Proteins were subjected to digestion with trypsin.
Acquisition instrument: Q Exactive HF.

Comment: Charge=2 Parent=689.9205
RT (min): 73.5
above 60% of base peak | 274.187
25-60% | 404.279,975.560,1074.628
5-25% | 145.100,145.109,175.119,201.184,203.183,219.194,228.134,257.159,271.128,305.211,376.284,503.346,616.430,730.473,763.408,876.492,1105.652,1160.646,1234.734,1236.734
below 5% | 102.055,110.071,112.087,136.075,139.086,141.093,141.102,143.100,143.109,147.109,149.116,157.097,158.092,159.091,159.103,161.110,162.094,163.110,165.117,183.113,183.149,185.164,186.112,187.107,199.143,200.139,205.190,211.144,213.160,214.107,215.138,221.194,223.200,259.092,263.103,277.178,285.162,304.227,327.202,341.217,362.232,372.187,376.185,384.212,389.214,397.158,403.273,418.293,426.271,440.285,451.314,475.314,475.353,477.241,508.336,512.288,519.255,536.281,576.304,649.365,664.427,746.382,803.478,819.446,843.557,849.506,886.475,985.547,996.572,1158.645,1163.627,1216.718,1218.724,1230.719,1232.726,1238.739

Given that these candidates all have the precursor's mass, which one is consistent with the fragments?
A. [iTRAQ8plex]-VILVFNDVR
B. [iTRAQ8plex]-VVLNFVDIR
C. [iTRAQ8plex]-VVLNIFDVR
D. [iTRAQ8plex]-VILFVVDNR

C, [iTRAQ8plex]-VVLNIFDVR. Looking at matched b and y ions, we get 6 for A, 9 for B, 14 for C and 3 for D.

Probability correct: 99%
Assigned peaks:
imm. R-NH3 112.087
y1-NH3 158.092
y1 175.119
VL-CO internal 185.164
LN-CO internal 200.139
VL internal 213.160
LN internal 228.134
y2-NH3 257.159
FD internal 263.103
y2 274.187
cleaved tag 305.211
VLN internal 327.202
LNI internal 341.217
y3-NH3 372.187
IFD internal 376.185
a1 376.284
y3 389.214
b1 404.279
VLNI internal 440.285
a2 475.353
b2 503.346
y4-NH3 519.255
y4 536.281
b3 616.430
y5 649.365
b4 730.473
y6-NH3 746.382
y6 763.408
b5 843.557
y7 876.492
y8 975.560
b7 1105.652